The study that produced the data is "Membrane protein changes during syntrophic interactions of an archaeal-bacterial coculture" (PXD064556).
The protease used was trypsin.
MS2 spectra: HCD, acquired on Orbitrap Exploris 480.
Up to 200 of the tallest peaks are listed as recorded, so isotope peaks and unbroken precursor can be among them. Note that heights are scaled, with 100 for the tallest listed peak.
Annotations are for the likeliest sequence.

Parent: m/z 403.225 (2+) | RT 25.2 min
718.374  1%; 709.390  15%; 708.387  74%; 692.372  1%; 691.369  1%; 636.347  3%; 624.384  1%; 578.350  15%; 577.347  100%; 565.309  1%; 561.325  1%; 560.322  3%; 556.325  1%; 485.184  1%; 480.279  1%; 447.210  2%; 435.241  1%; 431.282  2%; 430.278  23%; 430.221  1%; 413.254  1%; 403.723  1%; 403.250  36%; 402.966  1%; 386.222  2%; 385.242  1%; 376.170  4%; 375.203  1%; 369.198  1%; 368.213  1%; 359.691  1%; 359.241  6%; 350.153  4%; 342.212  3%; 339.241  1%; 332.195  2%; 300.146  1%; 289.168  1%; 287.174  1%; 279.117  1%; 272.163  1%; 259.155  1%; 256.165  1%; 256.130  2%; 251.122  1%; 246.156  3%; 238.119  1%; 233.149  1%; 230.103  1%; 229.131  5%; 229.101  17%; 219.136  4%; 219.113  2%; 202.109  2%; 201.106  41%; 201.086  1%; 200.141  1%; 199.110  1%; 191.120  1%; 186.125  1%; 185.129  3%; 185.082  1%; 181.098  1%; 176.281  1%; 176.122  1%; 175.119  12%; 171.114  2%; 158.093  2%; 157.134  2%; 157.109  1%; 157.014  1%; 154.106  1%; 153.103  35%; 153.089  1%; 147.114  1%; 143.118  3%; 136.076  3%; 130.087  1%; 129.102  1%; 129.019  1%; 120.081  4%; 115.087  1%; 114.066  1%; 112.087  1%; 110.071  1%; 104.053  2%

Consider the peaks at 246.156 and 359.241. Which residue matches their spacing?
They sit 113.085 apart, and that matches leucine or isoleucine (L/I) (residue mass 113.084).

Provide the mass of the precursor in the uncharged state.
Result 804.435 Da; calc: (m/z − 1.00728) × 2.

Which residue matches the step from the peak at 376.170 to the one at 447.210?
Spacing 71.040 -> alanine (A), residue mass 71.037.

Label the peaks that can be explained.
imm. M: 104.053
imm. R-NH3: 112.087
imm. F: 120.081
y1-H2O: 157.109
int. AI-CO: 157.134
y1-NH3: 158.093
y1: 175.119
y1 M+1: 176.122
int. AI: 185.129
int. FA-CO: 191.120
a2: 201.106
a2 M+1: 202.109
int. FA: 219.113
b2: 229.101
y2-NH3: 229.131
b2 M+1: 230.103
y2: 246.156
int. MF-CO: 251.122
int. AIA: 256.165
int. MF: 279.117
int. FAI: 332.195
y3-NH3: 342.212
int. MFA: 350.153
y3: 359.241
b3: 376.170
y4-NH3: 413.254
y4: 430.278
y4 M+1: 431.282
b4: 447.210
y5-NH3: 560.322
y5-NH3 M+1: 561.325
y5: 577.347
y5 M+1: 578.350
y6: 708.387
y6 M+1: 709.390

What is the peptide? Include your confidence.
PMFAIAR
Probability: 99%
Other contenders: -